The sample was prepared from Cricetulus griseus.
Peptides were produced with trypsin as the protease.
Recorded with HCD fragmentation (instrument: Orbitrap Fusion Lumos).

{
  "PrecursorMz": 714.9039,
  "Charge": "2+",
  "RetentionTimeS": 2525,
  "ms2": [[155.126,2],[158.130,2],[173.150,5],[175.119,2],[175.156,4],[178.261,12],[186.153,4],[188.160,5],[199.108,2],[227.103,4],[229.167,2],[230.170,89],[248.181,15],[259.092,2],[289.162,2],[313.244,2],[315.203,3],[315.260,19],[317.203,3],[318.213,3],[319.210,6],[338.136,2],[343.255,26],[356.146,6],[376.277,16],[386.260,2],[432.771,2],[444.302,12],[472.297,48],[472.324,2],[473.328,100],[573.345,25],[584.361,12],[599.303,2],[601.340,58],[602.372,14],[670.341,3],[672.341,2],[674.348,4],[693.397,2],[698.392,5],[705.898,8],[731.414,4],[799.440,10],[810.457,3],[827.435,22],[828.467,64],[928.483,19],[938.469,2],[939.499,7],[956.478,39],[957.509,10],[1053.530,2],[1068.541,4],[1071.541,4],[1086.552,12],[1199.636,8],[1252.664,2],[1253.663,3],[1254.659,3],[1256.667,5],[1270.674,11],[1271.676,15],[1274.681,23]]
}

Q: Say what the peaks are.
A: 376.277 -> y1 +K[TMT6plex], 473.328 -> y2 +P, 602.372 -> y3 +E, 731.414 -> y4 +E, 828.467 -> y5 +P, 957.509 -> y6 +E, 1086.552 -> y7 +E, 343.255 -> b1 +[TMT6plex]-L, 472.297 -> b2 +E, 601.340 -> b3 +E, 698.392 -> b4 +P, 827.435 -> b5 +E, 956.478 -> b6 +E, 1053.530 -> b7 +P, 584.361 -> y3-H2O, 810.457 -> y5-H2O, 939.499 -> y6-H2O, 1068.541 -> y7-H2O, 938.469 -> b6-H2O, 315.260 -> a1, 444.302 -> a2, 573.345 -> a3, 799.440 -> a5, 928.483 -> a6, 705.898 -> parent-H2O 2+, 199.108 -> EP-CO internal, 227.103 -> EP internal, 259.092 -> EE internal, 338.136 -> EEP-H2O internal, 356.146 -> EEP internal, 230.170 -> tag ion

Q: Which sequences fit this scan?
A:
1) [TMT6plex]-LEEPEEPK[TMT6plex]	near certain

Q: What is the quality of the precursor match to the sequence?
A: That is an error of +1.3 ppm, since the calculated m/z is 714.9030.

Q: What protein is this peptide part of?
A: Eukaryotic translation initiation factor 3 subunit J (Eif3j, A0A8C2LMG5), residues 102 to 109.

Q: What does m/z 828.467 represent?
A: m/z 828.467 is labelled y5, which refers to the last 5 residues (PEEPK), charge 1+.